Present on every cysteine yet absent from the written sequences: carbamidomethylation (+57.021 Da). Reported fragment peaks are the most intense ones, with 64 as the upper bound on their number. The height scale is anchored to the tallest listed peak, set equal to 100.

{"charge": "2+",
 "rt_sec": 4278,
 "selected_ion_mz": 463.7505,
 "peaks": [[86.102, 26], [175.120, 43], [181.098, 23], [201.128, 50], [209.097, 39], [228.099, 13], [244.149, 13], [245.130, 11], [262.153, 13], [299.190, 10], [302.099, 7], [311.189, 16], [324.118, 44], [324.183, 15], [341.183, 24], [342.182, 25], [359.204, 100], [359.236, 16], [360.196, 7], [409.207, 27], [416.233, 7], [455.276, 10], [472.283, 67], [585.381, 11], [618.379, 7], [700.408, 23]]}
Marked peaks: 175.120 [y(1)], 262.153 [y(2)], 359.204 [y(3)], 472.283 [y(4)], 585.381 [y(5)], 700.408 [y(6)], 245.130 [y(2)-NH3], 342.182 [y(3)-NH3], 209.097 [b(2)-H2O], 324.118 [b(3)-H2O]
Candidate peptides:
1. EPDILPSR [99%]
Modifications: none
Formula: C40H67N11O14
Bonds covered: 6 of 7
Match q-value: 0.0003
Taxon: Helicobacter pylori
Order not shown by the fragments: E1-P2

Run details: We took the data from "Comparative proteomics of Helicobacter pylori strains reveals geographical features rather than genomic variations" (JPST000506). Protease: trypsin.